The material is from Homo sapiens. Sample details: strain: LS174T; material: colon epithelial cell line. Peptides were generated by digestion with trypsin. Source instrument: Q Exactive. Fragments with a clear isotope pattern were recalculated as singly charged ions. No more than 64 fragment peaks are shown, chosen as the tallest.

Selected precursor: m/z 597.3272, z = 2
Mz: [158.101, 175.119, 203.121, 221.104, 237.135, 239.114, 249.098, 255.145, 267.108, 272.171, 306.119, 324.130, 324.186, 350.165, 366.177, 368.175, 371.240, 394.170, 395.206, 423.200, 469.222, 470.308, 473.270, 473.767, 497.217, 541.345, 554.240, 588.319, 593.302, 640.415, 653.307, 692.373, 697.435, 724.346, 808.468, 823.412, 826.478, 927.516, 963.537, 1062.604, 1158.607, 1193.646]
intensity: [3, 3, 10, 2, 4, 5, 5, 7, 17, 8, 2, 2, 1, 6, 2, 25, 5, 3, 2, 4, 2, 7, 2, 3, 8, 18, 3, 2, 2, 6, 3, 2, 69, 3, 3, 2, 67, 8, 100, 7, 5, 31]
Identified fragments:
m/z 175.119: y1
m/z 203.121: a2
m/z 237.135: VH internal
m/z 239.114: HE-CO internal
m/z 249.098: HE-H2O internal
m/z 255.145: y2-NH3
m/z 267.108: HE internal
m/z 272.171: y2
m/z 306.119: HEG-H2O internal
m/z 324.130: HEG internal
m/z 350.165: b3-H2O
m/z 366.177: VHE internal
m/z 368.175: b3
m/z 371.240: y3
m/z 423.200: VHEG internal
m/z 469.222: a4
m/z 470.308: y4
m/z 473.270: y9-H2O++
m/z 497.217: b4
m/z 541.345: y5
m/z 554.240: b5
m/z 588.319: parent-H2O++
m/z 640.415: y6
m/z 653.307: b6
m/z 697.435: y7
m/z 724.346: b7
m/z 808.468: y8-H2O
m/z 823.412: b8
m/z 826.478: y8
m/z 963.537: y9
m/z 1062.604: y10
m/z 1193.646: parent
Interpretation: MVHEGVAVVPR - 0.99
Elemental formula: C52H88N16O14S; Monoisotopic mass: 1192.6387 Da; Source protein: Serine/threonine-protein kinase/endoribonuclease IRE1 (ERN1, O75460); Position in protein: 299-309; Precursor neutral mass: 1192.640 Da